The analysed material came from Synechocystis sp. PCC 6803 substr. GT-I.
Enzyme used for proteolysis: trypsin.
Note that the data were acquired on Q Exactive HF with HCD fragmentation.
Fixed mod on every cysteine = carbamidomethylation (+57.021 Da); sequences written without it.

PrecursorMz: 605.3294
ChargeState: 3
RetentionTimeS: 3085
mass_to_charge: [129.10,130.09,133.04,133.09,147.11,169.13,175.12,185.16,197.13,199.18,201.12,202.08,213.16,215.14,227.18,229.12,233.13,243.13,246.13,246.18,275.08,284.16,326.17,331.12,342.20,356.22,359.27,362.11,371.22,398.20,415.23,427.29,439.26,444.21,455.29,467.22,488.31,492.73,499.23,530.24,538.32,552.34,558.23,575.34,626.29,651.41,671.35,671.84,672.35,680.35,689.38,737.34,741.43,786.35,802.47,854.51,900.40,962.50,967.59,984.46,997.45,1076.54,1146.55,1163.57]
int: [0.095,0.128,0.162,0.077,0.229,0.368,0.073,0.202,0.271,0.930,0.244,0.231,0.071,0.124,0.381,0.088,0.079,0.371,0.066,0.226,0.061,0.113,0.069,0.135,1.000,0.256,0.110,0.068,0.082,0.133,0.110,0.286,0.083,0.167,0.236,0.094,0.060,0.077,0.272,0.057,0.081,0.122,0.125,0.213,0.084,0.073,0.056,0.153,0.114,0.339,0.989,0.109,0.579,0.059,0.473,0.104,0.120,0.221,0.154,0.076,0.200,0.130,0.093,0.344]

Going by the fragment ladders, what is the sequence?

The precursor's neutral mass is 1812.966 Da, given m/z 605.3294 and charge 3+.

y ladder as read from the C-terminus, with water plus a proton (19.018) as the base:
y1 147.11: +128.09 = K
y2 246.18: +99.07 = V
y3 359.27: +113.09 = L/I
y4 488.31: +129.04 = E
y5 575.34: +87.03 = S
y6 689.38: +114.04 = N
y7 802.47: +113.09 = L/I
y8 962.50: +160.03 = C(+57.02)
y9 1076.54: +114.04 = N
y10 1163.57: +87.03 = S
Gap between the last y ion and the whole peptide (MH+): 650.40 = a stretch of undetermined residues

The b series is read from the N-terminus and starts from a proton (1.007):
b2 227.18: +226.17 = perhaps L/I + L/I
b3 342.20: +115.02 = D
b4 455.29: +113.09 = L/I
b5 552.34: +97.05 = P
b6 651.41: +99.07 = V

That gives [gap 226.17]DLPVSNCLNSELVK; these steps do not settle the rest. I and L are not distinguished.

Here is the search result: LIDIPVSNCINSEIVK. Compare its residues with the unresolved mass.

Gap 226.17 -> LI (226.168)
The peptide's calculated mass is 1812.966 Da.

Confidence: 99%
Assignments:
y1-H2O	129.10
y1-NH3	130.09
Imm-C(cam)	133.04
y1	147.11
int(PV-CO)	169.13
int(IV-CO)	185.16
int(PV)	197.13
a2	199.18
int(ID-CO)	201.12
int(SN)	202.08
int(IV)	213.16
int(EI-CO)	215.14
b2	227.18
int(ID)	229.12
int(EI)	243.13
y2	246.18
int(NC)	275.08
int(PVS)	284.16
int(DIP)	326.17
int(NSE)	331.12
b3	342.20
y3	359.27
int(SNC)	362.11
int(PVSN)	398.20
a4	427.29
int(IDIP)	439.26
int(INSE)	444.21
b4	455.29
y4	488.31
b5	552.34
int(PVSNC)	558.23
y5	575.34
b6	651.41
y12-H2O^2	671.35
y12-NH3^2	671.84
y6-NH3	672.35
y12^2	680.35
y6	689.38
y7	802.47
y8	962.50
y9	1076.54
y10-NH3	1146.55
y10	1163.57